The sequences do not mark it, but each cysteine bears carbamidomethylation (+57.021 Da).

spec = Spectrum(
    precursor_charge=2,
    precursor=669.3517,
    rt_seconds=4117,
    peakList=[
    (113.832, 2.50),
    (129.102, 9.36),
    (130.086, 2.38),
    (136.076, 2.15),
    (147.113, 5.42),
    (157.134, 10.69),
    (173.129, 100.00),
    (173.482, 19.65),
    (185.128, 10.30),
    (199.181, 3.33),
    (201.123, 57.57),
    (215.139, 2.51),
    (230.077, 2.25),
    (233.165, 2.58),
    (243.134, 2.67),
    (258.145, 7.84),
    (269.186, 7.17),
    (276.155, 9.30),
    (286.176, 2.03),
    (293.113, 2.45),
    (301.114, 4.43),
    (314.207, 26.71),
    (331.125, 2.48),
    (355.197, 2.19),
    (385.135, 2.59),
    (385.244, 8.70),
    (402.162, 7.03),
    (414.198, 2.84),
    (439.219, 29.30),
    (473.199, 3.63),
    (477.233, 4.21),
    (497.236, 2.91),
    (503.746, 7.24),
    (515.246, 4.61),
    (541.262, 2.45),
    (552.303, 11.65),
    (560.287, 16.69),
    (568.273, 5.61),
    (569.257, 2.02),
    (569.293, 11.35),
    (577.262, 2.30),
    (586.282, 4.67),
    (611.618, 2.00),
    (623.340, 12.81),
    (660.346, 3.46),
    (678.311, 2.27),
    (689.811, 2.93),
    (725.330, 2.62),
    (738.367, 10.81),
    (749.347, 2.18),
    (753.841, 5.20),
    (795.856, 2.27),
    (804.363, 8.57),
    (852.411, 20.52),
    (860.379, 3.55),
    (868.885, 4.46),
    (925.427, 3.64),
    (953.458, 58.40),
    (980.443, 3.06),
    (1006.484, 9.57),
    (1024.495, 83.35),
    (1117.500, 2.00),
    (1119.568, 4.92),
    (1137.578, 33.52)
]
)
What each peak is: y1 +K (147.113); y2 +E (276.155); y3 +Y (439.219); y4 +L (552.303); y5 +A (623.340); y6 +D (738.367); y7 +N (852.411); y8 +T (953.458); y8++ (477.233); y9 +A (1024.495); y10 +I (1137.578); y10++ (569.293); b2 +SL (201.123); b3 +I (314.207); b4 +A (385.244); y1-H2O (129.102); y1-NH3 (130.086); y2-H2O (258.145); y9-H2O (1006.484); y9-H2O++ (503.746); y10-H2O (1119.568); y10-H2O++ (560.287); a2 (173.129); parent-H2O++ (660.346); internal IA-CO (157.134); internal IA (185.128); internal ND (230.077); internal IAT (286.176); internal YE (293.113); internal NDA (301.114); internal TND (331.125); internal ATND (402.162); internal NDAL (414.198); immonium Y (136.076)
Top hit: SLIATNDALYEK
Conf.: 99%
Lower-ranked matches: none close
Mods: none
Molecular formula: C59H96N14O21
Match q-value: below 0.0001
Source protein: Inositol-1-monophosphatase (CHLRE_02g085900v5, A8I8K4)
Measured neutral mass: 1336.689 Da

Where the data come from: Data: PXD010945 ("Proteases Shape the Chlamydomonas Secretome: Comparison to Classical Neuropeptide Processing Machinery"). The analysed material came from Chlamydomonas reinhardtii. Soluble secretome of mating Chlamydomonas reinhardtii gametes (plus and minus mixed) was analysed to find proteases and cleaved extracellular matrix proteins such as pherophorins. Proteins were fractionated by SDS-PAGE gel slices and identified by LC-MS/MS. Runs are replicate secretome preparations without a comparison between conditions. Experimental condition: material: soluble secretome of mating gametes; extract: SDS-PAGE gel slice, tryptic digest. Peptides were produced with trypsin as the protease. Instrument: Orbitrap Fusion, HCD.